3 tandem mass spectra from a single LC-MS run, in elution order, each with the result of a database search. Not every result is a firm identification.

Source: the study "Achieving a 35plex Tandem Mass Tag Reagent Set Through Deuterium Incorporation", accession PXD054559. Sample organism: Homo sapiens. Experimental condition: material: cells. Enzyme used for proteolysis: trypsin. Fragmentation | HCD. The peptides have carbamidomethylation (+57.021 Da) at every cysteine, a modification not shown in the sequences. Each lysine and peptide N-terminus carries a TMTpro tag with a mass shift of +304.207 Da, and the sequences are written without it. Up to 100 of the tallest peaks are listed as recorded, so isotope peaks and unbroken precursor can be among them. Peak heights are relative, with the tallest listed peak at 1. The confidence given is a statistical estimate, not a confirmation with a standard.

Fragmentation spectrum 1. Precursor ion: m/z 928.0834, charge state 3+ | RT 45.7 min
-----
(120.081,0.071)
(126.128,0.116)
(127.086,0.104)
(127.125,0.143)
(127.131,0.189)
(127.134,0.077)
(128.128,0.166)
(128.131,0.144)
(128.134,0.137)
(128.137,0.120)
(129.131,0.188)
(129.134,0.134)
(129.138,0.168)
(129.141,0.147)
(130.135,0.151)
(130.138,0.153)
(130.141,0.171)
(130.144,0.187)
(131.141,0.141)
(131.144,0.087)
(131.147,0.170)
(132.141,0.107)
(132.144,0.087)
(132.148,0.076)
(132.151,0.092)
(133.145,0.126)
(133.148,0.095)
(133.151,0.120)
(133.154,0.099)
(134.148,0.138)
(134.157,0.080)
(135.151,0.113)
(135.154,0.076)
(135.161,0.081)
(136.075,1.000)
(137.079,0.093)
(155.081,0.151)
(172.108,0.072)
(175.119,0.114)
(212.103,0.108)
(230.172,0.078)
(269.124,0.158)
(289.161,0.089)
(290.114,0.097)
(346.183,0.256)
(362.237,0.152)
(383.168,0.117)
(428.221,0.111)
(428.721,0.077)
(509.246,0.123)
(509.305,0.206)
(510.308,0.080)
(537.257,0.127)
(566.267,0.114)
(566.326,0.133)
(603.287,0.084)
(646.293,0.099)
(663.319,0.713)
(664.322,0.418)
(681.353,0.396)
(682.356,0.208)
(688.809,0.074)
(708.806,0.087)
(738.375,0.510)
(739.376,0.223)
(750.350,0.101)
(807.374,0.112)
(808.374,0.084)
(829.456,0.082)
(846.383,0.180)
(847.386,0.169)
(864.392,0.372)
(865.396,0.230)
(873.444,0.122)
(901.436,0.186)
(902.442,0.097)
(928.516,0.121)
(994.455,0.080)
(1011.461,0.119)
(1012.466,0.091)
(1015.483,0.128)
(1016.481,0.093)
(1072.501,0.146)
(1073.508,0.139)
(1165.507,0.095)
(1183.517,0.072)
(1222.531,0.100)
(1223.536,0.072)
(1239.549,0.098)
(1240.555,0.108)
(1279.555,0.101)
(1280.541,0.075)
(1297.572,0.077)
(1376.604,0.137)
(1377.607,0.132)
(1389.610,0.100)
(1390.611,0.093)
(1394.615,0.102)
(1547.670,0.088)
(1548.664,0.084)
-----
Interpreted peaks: no assignments
Ranking: unknown
Precursor neutral mass: 2781.228 Da

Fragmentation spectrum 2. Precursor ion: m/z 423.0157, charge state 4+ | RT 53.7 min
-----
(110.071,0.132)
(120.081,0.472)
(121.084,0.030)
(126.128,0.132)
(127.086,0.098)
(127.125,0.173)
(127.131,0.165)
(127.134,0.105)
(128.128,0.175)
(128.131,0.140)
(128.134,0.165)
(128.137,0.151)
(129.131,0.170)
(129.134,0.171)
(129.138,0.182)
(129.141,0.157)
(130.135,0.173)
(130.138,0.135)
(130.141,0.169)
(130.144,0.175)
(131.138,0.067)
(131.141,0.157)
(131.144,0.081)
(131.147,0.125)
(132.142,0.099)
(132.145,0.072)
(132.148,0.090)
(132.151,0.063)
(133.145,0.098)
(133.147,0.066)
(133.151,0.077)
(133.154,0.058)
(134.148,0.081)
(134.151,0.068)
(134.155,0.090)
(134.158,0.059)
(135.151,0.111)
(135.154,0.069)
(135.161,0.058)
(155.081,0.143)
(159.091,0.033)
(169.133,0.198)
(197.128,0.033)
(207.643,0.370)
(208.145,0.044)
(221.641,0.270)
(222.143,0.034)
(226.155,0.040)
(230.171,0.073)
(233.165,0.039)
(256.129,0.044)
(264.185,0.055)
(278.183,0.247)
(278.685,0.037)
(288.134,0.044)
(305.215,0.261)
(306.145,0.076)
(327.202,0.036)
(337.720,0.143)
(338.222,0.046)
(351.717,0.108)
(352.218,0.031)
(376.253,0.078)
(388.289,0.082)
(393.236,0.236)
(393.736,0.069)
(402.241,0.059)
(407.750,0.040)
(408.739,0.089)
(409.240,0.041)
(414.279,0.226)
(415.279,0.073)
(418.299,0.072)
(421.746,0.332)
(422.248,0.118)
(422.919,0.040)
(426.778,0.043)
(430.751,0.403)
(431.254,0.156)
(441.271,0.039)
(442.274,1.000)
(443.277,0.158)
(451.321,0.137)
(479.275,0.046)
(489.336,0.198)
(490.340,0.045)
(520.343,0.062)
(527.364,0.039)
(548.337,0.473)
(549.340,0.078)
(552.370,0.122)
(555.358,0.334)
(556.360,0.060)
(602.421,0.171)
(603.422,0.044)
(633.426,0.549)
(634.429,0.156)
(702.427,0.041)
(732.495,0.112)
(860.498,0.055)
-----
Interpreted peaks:
ion	m/z
H immonium	110.071
F immonium	120.081
F immonium 13C	121.084
tag reporter	126.128
internal-GP-CO	127.086
tag reporter	127.125
tag reporter	127.131
tag reporter	127.134
tag reporter	128.128
tag reporter	128.131
tag reporter	128.134
tag reporter	128.137
tag reporter	129.131
tag reporter	129.134
tag reporter	129.138
tag reporter	129.141
tag reporter	130.135
tag reporter	130.138
tag reporter	130.141
tag reporter	130.144
tag reporter	131.138
tag reporter	131.141
tag reporter	131.144
tag reporter	131.147
tag reporter	132.142
tag reporter	132.145
tag reporter	132.148
tag reporter	132.151
tag reporter	133.145
tag reporter	133.147
tag reporter	133.151
tag reporter	133.154
tag reporter	134.148
tag reporter	134.151
tag reporter	134.155
tag reporter	134.158
tag reporter	135.151
tag reporter	135.154
tag reporter	135.161
internal-GP	155.081
internal-PV-CO	169.133
internal-PV	197.128
b1++	221.641
b1++ 13C	222.143
internal-TGP	256.129
b2++	278.183
b2++ 13C	278.685
internal-FTG-H2O	288.134
intact tag	305.215
internal-FTG	306.145
b3++	351.717
b3++ 13C	352.218
b4-H2O++	393.236
b4-H2O++ 13C	393.736
b4++	402.241
a1	414.279
a1 13C	415.279
b5++	430.751
b5++ 13C	431.254
b1	442.274
b1 13C	443.277
y1	451.321
b6++	479.275
y2	520.343
a2	527.364
b2	555.358
b2 13C	556.360
y3	633.426
y3 13C	634.429
b3	702.427
y4	732.495
b5	860.498
Ranking:
- HLFTGPVLS(-h2o)K [90%]
Precursor neutral mass: 1688.034 Da | Order not fixed by the main ion series: none

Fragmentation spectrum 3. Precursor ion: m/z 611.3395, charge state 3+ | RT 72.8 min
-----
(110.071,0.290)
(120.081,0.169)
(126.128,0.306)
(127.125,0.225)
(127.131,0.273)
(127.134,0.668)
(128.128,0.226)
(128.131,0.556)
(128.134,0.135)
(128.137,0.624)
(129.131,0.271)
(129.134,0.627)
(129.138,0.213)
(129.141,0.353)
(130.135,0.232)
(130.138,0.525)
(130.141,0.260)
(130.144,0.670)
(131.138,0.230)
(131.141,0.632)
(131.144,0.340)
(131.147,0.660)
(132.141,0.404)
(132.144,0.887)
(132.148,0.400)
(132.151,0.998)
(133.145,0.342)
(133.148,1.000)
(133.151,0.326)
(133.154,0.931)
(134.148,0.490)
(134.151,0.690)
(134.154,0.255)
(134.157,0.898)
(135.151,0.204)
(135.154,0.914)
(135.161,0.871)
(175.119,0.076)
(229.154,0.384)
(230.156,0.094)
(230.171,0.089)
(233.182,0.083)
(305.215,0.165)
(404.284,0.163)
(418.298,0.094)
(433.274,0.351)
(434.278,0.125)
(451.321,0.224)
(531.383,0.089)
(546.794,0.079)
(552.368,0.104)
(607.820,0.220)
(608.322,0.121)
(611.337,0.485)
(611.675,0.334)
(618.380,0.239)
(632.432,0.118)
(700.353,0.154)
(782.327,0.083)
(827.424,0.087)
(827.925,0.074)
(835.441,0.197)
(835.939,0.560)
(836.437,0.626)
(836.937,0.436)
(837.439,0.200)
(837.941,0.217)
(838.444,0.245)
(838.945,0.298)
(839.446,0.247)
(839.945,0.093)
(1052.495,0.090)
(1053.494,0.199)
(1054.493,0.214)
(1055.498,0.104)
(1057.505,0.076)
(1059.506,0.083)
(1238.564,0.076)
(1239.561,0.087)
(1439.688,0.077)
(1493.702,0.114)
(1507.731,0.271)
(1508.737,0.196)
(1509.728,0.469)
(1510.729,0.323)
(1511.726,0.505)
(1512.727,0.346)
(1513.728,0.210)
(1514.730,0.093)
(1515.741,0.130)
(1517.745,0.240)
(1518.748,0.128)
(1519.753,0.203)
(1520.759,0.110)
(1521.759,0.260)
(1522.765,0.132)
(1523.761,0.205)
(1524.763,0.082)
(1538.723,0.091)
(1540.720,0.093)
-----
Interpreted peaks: no assignments
Ranking: unidentified
Precursor neutral mass: 1830.997 Da